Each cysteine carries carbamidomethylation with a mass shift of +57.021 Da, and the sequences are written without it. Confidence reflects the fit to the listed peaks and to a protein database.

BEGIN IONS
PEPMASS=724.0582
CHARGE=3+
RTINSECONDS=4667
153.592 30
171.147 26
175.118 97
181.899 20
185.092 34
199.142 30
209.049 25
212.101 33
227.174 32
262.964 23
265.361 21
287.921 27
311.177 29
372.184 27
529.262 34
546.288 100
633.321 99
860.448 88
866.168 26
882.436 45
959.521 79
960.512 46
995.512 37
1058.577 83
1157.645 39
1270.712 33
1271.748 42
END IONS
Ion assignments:
* 171.147 = int. VV-28
* 175.118 = y1
* 185.092 = int. SP
* 199.142 = int. VV
* 212.101 = b2-18
* 227.174 = int. LI
* 372.184 = int. GSNL
* 529.262 = y4-17
* 546.288 = y4
* 633.321 = y5
* 860.448 = y7
* 882.436 = b9-18
* 959.521 = y8
* 995.512 = b10-18
* 1058.577 = y9
* 1157.645 = y10
Ranked matches:
- QTADGSNLILVVVNLSPHHR [good]
Modified residues: none
Chemical formula: C94H156N30O29
Monoisotopic mass: 2169.1654 Da
Precursor error: -5.8 ppm
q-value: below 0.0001
Source protein: Alpha-1,4-glucan:maltose-1-phosphate maltosyltransferase (glgE, A0A0K2GI06)
Position in protein: 577-596
Neutral mass: 2169.153 Da
Order not fixed by the main ion series: Q1-L10, N14-L15, P17-H19

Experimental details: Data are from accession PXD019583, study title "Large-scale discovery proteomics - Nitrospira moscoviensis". The sample analysed here came from Nitrospira moscoviensis. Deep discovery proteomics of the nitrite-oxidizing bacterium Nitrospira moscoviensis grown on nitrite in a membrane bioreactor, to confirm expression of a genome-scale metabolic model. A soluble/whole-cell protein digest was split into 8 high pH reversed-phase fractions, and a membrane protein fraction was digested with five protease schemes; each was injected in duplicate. The sample: run type: fraction series; strain: M-1; genome: NZ_CP011801.1; material: cells; medium: NOB mineral salts medium with nitrite; setting: membrane bioreactor, steady state; extract: soluble protein fraction, high pH reversed-phase fractionated; fraction: high pH fraction 8. The proteins had been digested by trypsin. Acquisition was done on Q Exactive.